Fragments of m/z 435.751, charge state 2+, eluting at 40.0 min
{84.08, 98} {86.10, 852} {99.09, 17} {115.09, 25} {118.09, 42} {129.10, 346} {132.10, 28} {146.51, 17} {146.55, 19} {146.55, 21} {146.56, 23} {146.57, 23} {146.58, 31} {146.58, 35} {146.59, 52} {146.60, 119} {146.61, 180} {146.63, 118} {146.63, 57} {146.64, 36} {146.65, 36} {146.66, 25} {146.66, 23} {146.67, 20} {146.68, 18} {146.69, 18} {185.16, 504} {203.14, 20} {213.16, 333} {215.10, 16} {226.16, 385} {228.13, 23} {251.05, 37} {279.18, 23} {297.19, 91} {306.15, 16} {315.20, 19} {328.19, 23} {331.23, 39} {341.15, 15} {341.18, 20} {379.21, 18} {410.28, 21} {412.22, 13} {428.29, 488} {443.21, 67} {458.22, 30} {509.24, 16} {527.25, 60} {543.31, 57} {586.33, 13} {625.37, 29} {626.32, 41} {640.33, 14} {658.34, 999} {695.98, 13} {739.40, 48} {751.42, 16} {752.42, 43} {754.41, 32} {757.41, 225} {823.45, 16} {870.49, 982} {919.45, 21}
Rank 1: IVDDPKAL 0.99
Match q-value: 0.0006 | From protein: STE20/SPS1-related proline-alanine-rich protein kinase (STK39, Q9UEW8) | Measured neutral mass: 869.487 Da
Peaks accounted for:
{84.08, 98}(imm K-NH3) {86.10, 852}(imm L/I) {99.09, 17}(unknown) {115.09, 25}(unknown) {118.09, 42}(unknown) {129.10, 346}(unknown) {132.10, 28}(y(1)) {146.51, 17}(unknown) {146.55, 19}(unknown) {146.55, 21}(unknown) {146.56, 23}(unknown) {146.57, 23}(unknown) {146.58, 31}(unknown) {146.58, 35}(unknown) {146.59, 52}(unknown) {146.60, 119}(unknown) {146.61, 180}(unknown) {146.63, 118}(unknown) {146.63, 57}(unknown) {146.64, 36}(unknown) {146.65, 36}(unknown) {146.66, 25}(unknown) {146.66, 23}(unknown) {146.67, 20}(unknown) {146.68, 18}(unknown) {146.69, 18}(unknown) {185.16, 504}(a(2)) {203.14, 20}(y(2)) {213.16, 333}(b(2)) {215.10, 16}(VD internal) {226.16, 385}(PK internal) {228.13, 23}(unknown) {251.05, 37}(unknown) {279.18, 23}(unknown) {297.19, 91}(PKA internal) {306.15, 16}(unknown) {315.20, 19}(unknown) {328.19, 23}(b(3)) {331.23, 39}(y(3)) {341.15, 15}(unknown) {341.18, 20}(DPK internal) {379.21, 18}(y(7)++) {410.28, 21}(y(4)-H2O) {412.22, 13}(DPKA internal) {428.29, 488}(y(4)) {443.21, 67}(b(4)) {458.22, 30}(unknown) {509.24, 16}(unknown) {527.25, 60}(unknown) {543.31, 57}(y(5)) {586.33, 13}(unknown) {625.37, 29}(unknown) {626.32, 41}(unknown) {640.33, 14}(y(6)-H2O) {658.34, 999}(y(6)) {695.98, 13}(unknown) {739.40, 48}(b(7)) {751.42, 16}(unknown) {752.42, 43}(unknown) {754.41, 32}(unknown) {757.41, 225}(y(7)) {823.45, 16}(unknown) {870.49, 982}(precursor) {919.45, 21}(unknown)

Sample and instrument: The sample was obtained from Homo sapiens. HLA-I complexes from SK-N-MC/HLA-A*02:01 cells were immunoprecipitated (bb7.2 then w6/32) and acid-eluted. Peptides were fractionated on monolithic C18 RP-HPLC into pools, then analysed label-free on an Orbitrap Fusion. Sample conditions: run type: fraction series; strain: SK-N-MC expressing HLA-A*02:01; material: cells; health: Ewing sarcoma; treatment: untreated; extract: HLA class I peptides (bb7.2 immunoprecipitation); fraction: 4. Measurement was carried out with no protease digestion. Run on Orbitrap Fusion.